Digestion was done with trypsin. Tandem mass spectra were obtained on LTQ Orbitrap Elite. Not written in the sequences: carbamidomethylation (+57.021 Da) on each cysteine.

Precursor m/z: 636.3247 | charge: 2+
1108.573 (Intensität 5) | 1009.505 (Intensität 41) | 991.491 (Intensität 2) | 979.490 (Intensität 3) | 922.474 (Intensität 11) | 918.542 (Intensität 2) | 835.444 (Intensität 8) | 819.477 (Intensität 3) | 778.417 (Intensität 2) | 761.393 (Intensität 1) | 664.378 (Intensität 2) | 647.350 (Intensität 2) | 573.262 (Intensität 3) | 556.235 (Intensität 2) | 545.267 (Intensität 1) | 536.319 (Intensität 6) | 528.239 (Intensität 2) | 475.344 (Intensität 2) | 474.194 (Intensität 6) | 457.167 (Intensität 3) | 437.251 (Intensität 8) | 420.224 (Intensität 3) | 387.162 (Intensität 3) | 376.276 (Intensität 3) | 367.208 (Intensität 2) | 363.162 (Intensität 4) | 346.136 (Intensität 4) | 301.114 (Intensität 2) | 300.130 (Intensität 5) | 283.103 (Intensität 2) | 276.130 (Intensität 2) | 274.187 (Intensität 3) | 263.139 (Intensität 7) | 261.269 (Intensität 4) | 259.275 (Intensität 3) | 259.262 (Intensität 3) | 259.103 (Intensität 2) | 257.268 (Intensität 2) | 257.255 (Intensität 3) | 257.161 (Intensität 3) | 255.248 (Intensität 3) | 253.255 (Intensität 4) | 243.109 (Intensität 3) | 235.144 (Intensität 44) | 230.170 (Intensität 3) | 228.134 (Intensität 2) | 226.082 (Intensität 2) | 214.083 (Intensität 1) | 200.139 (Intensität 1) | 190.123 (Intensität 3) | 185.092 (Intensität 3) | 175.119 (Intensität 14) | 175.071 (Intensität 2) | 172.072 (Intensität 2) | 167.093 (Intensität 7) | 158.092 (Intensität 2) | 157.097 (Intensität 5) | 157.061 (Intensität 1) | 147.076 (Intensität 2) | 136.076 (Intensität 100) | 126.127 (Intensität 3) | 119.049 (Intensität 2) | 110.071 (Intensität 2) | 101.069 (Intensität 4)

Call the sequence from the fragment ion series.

Precursor m/z = 636.3247, charge = 2+, neutral mass = 1270.635 Da.

y ladder, starting at 19.018 for water plus a proton, read from the C-terminus:
y1 175.119: +156.101 = R
y2 274.187: +99.068 = V
y3 437.251: +163.064 = Y
y4 536.319: +99.068 = V
y5 664.378: +128.059 = Q
y6 778.417: +114.039 = N
y7 835.444: +57.027 = G
y8 922.474: +87.030 = S
y9 1009.505: +87.031 = S
y10 1108.573: +99.068 = V
Remainder from the last y ion to MH+: 163.07 = Y

Match = YVSSGNQVYVR, mass (calc.) = 1270.631 Da.

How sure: 0.99
What each peak is: 175.119 [y(1)]; 274.187 [y(2)]; 437.251 [y(3)]; 536.319 [y(4)]; 664.378 [y(5)]; 778.417 [y(6)]; 835.444 [y(7)]; 922.474 [y(8)]; 1009.505 [y(9)]; 1108.573 [y(10)]; 263.139 [b(2)]; 158.092 [y(1)-NH3]; 257.161 [y(2)-NH3]; 420.224 [y(3)-NH3]; 647.350 [y(5)-NH3]; 761.393 [y(6)-NH3]; 991.491 [y(9)-H2O]; 235.144 [a(2)]; 147.076 [internal-SS-CO]; 157.061 [internal-SS-H2O]; 172.072 [internal-GN]; 175.071 [internal-SS]; 200.139 [internal-QV-CO]; 228.134 [internal-QV]; 243.109 [internal-NQ]; 259.103 [internal-SGN]; 300.130 [internal-GNQ]; 346.136 [internal-SSGN]; 387.162 [internal-SGNQ]; 101.069 [Imm-Q]; 136.076 [Imm-Y]